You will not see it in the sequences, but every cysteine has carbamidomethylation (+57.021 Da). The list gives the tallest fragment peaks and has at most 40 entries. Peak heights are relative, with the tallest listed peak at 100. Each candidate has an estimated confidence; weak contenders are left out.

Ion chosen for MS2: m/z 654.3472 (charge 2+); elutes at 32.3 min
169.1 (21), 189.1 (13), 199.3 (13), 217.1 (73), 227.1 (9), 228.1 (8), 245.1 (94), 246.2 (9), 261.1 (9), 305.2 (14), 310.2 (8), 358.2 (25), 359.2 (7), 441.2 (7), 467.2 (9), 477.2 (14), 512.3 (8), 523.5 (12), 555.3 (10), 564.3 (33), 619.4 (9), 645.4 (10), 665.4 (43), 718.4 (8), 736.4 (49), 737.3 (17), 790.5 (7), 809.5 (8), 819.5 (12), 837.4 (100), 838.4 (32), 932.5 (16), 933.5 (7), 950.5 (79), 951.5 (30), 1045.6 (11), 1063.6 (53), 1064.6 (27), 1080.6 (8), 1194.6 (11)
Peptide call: IMILTATSGDTGK
Confidence in the match: very strong, 99%
Mods: none
Theoretical neutral mass: 1306.6803 Da
Precursor mass error: -0.3 ppm
Matched intensity: 84%
Cleavages seen: 9 of 12
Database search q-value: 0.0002
Observed mass: 1306.680 Da
Order not fixed by the main ion series: G9-D10, T11-K13
Explained peaks: 217.1 a_2 | 227.1 b_2-H2O | 245.1 b_2 | 305.2 y_3 | 358.2 b_3 | 359.2 b_3 isotope | 477.2 y_5 | 523.5 y_11-H2O++ | 555.3 b_5-NH3 | 564.3 y_6 | 645.4 parent-H2O++ | 665.4 y_7 | 718.4 y_8-H2O | 736.4 y_8 | 737.3 y_8 isotope | 819.5 y_9-H2O | 837.4 y_9 | 838.4 y_9 isotope | 932.5 y_10-H2O | 950.5 y_10 | 951.5 y_10 isotope | 1045.6 y_11-H2O | 1063.6 y_11 | 1064.6 y_11 isotope | 1194.6 y_12

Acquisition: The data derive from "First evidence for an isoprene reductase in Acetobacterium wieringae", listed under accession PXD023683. Experimental condition: organism: enrichment culture (Acetobacterium wieringae and Comamonas sp.); material: cells; medium: H2/bicarbonate minimal medium; treatment: isoprene; time: 10 days. Digested with trypsin. The instrument in this experiment was Orbitrap Fusion Lumos; ions were fragmented by HCD. Fragment tolerance: 0.5 m/z.